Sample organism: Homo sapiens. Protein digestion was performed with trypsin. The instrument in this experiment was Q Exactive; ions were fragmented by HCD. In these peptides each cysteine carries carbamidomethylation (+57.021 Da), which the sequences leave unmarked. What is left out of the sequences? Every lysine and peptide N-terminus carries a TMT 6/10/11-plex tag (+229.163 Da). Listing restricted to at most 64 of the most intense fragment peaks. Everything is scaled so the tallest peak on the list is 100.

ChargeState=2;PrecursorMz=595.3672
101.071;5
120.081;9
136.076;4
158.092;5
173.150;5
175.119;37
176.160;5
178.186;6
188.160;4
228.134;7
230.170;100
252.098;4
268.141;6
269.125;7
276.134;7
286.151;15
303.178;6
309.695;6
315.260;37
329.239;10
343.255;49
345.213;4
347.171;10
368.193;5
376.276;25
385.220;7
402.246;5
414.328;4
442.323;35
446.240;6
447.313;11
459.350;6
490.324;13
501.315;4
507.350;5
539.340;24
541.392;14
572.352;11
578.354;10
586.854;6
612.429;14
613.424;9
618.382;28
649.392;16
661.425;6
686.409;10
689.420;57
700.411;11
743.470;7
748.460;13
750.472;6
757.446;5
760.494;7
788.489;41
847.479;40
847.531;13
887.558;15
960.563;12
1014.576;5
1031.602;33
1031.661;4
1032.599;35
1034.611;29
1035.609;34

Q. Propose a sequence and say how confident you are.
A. IFQAVVQR (confident, 99%)

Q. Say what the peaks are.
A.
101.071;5 Imm-Q
120.081;9 Imm-F
136.076;4 ?
158.092;5 y1-17
173.150;5 ?
175.119;37 y1
176.160;5 ?
178.186;6 ?
188.160;4 ?
228.134;7 internal VQ
230.170;100 cleaved tag
252.098;4 ?
268.141;6 ?
269.125;7 ?
276.134;7 internal FQ
286.151;15 y2-17
303.178;6 y2
309.695;6 ?
315.260;37 a1
329.239;10 ?
343.255;49 b1
345.213;4 ?
347.171;10 internal FQA
368.193;5 ?
376.276;25 ?
385.220;7 y3-17
402.246;5 y3
414.328;4 ?
442.323;35 ?
446.240;6 internal FQAV
447.313;11 ?
459.350;6 ?
490.324;13 b2
501.315;4 y4
507.350;5 ?
539.340;24 ?
541.392;14 ?
572.352;11 y5
578.354;10 ?
586.854;6 precursor-17(2+)
612.429;14 ?
613.424;9 ?
618.382;28 b3
649.392;16 ?
661.425;6 a4
686.409;10 ?
689.420;57 b4
700.411;11 y6
743.470;7 ?
748.460;13 ?
750.472;6 ?
757.446;5 ?
760.494;7 a5
788.489;41 b5
847.479;40 y7
847.531;13 ?
887.558;15 b6
960.563;12 ?
1014.576;5 ?
1031.602;33 ?
1031.661;4 ?
1032.599;35 ?
1034.611;29 ?
1035.609;34 ?
Probably mixed in: IVVAMAK, 2+, precursor 595.39. Ions: 376.28 is y1; 442.32 is b2; 447.31 is y2; 541.39 is b3; 578.35 is y3; 612.43 is b4; 649.39 is y4; 743.47 is b5; 748.46 is y5; 847.53 is y6